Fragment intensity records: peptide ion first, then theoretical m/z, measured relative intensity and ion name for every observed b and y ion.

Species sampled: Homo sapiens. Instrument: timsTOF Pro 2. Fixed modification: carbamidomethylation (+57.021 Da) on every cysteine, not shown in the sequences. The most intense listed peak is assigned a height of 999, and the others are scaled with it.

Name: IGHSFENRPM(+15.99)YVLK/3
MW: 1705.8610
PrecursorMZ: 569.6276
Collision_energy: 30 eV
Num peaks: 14
260.197 331 y2
308.172 410 b3
395.204 589 b4
593.277 265 b10++
656.840 437 y10++
669.364 463 y5
671.315 503 b6
674.809 404 b11++
700.356 542 y11++
724.343 999 b12++
766.417 370 y6
768.885 582 y12++
797.396 93 y13++
1165.603 132 y9

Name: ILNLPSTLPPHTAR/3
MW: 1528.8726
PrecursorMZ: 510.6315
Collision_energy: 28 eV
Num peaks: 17
227.175 439 b2
339.688 431 y6++
341.218 327 b3
347.204 267 y3
446.754 86 y8++
484.263 517 y4
490.270 301 y9++
538.796 577 y10++
581.315 474 y5
592.345 706 b11++
595.338 542 y11++
678.368 999 y6
678.388 267 b13++
791.452 301 y7
892.500 517 y8
979.532 362 y9
1076.585 215 y10

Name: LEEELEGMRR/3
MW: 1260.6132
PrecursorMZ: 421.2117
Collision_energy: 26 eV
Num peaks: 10
372.177 206 b3
381.208 332 y6++
445.729 362 y7++
501.219 149 b4
510.251 999 y8++
519.282 130 y4
574.772 648 y9++
648.325 301 y5
761.409 214 y6
890.451 206 y7

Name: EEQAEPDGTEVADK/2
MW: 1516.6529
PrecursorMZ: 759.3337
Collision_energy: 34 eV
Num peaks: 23
259.092 51 b2
262.140 26 y2
333.177 33 y3
387.151 80 b3
432.245 19 y4
458.188 89 b4
561.288 33 y5
587.231 264 b5
662.336 40 y6
684.284 14 b6
719.357 53 y7
799.310 30 b7
834.384 81 y8
856.332 43 b8
931.437 999 y9
957.380 48 b9
1060.479 118 y10
1086.422 9 b10
1131.516 76 y11
1185.491 33 b11
1256.528 24 b12
1259.575 33 y12
1371.555 12 b13

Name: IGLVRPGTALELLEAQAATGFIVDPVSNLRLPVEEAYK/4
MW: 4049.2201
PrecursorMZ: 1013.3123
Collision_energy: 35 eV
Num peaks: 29
539.366 500 b5
554.330 856 b11++
610.872 532 b12++
666.370 260 y11++
667.414 480 b13++
731.935 603 b14++
767.454 571 b15++
807.946 999 y14++
831.483 143 b16++
865.460 506 y15++
867.001 610 b17++
902.520 474 b18++
914.994 337 y16++
953.044 221 b19++
971.536 435 y17++
981.555 441 b20++
1045.070 370 y18++
1073.581 707 y19++
1107.652 175 b11
1124.105 590 y20++
1159.623 253 y21++
1161.165 357 b23++
1195.142 428 y22++
1218.678 370 b24++
1220.736 78 b12
1259.171 525 y23++
1294.690 506 y24++
1417.276 454 b28++
1614.885 279 y14

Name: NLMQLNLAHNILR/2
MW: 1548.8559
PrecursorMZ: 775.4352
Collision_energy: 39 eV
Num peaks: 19
228.134 394 b2
359.175 270 b3
401.287 216 y3
487.233 684 b4
515.330 211 y4
600.317 348 b5
652.389 954 y5
714.360 257 b6
723.426 941 y6
827.444 232 b7
836.510 647 y7
898.482 195 b8
950.553 999 y8
1035.540 54 b9
1063.637 775 y9
1149.583 174 b10
1191.696 311 y10
1322.736 199 y11
1375.751 87 b12